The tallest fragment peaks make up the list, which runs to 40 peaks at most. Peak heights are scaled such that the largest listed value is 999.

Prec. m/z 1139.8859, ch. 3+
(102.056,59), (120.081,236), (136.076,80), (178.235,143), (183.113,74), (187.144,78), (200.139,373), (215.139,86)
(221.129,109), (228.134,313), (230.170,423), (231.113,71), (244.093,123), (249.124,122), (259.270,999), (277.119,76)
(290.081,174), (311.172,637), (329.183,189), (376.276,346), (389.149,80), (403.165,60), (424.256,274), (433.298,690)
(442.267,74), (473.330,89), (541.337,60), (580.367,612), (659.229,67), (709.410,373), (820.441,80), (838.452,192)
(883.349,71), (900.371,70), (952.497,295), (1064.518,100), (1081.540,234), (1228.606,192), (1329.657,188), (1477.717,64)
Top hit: NITIVDDQGNEQLC(+57.02)EVLFTFENEEFGK(+229.16) (prob. 99%)
Formula: C147[13C]4H230N35[15N]O52S
Calculated mass: 3416.6285 Da
Mass error: +2.2 ppm
Intensity explained: 81%
Bonds covered: 13 of 26
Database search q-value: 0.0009
Protein: UPF0473 protein YrzB (yrzB, O34828)
Taxon: Bacillus subtilis
Neutral mass: 3416.636 Da
Residues the ladder does not order: N1-I2, D6-F18
Labelled peaks: imm E (102.056) | imm F (120.081) | int IT-CO (187.144) | a2 (200.139) | int IT (215.139) | int FT-CO (221.129) | b2 (228.134) | intact tag (230.170) | int FT-H2O (231.113) | int DQ (244.093) | int FT (249.124) | int FE (277.119) | int C(+57.02)E (290.081) | b3-H2O (311.172) | b3 (329.183) | y1 (376.276) | int C(+57.02)EV (389.149) | int LC(+57.02)E (403.165) | b4-H2O (424.256) | y2 (433.298) | b4 (442.267) | b5 (541.337) | y3 (580.367) | y4 (709.410) | y5-H2O (820.441) | y5 (838.452) | y6 (952.497) | y7-NH3 (1064.518) | y7 (1081.540) | y8 (1228.606) | y9 (1329.657)

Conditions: Sample organism: Bacillus subtilis PY79. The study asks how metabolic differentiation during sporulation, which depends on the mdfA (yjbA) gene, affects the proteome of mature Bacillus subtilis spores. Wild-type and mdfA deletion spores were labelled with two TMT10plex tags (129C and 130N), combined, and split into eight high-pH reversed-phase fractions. Sample conditions: strain: PY79; material: mature spores; extract: high pH reversed-phase peptide fraction; fraction: 2. The proteins underwent trypsin digestion. Instrument: Orbitrap Fusion.